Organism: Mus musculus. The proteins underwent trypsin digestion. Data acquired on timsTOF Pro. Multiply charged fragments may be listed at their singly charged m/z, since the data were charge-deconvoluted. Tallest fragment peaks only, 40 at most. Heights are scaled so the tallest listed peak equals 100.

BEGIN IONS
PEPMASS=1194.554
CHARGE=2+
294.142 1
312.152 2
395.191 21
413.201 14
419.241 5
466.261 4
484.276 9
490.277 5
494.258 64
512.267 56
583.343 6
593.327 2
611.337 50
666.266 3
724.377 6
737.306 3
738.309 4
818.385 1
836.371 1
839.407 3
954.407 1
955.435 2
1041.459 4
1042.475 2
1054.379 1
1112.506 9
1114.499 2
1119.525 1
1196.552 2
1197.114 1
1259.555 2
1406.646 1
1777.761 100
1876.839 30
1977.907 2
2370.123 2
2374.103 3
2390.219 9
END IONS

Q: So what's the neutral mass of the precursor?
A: 2387.093 Da, where the mass equals 2 times (m/z − 1.00728).

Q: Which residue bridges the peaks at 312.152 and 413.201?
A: Observed 101.049, residue mass 101.048, matched to threonine (T).

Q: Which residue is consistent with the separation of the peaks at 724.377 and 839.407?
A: Delta = 115.030; match: aspartate (D) (residue mass 115.027).

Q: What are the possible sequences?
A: [Gln->pyro-Glu]-QTVTVVPGGC[Carbamidomethyl]FFASDDSFAMIR
Confidence: very strong, 99%

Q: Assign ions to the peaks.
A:
294.14,b3-H2O
312.15,b3
395.19,b4-H2O
413.20,b4
419.24,y3
484.28,a5
490.28,y4
494.26,b5-H2O
512.27,b5
583.34,a6
593.33,b6-H2O
611.34,b6
666.27,internal-PGGC[Carbamidomethyl]FF
724.38,y6
839.41,y7
1041.46,y9
1112.51,y10
1259.56,y11
1406.65,y12
1777.76,y16
1876.84,y17

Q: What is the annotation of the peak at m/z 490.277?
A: The peak at m/z 490.277 comes from y4, that is, the last 4 residues (AMIR), charge 1+.

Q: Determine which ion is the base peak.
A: At m/z 1777.761: y16, corresponding to the last 16 residues (PGGCFFASDDSFAMIR), charge 1+.

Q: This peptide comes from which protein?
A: Succinyl-CoA:3-ketoacid coenzyme A transferase 2A, mitochondrial (Oxct2a, Q9JJN4), residues 367 to 388 (shared; other genes: 1).

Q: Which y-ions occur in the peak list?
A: y3, y4, y6, y7, y9, y10, y11, y12, y16 and y17.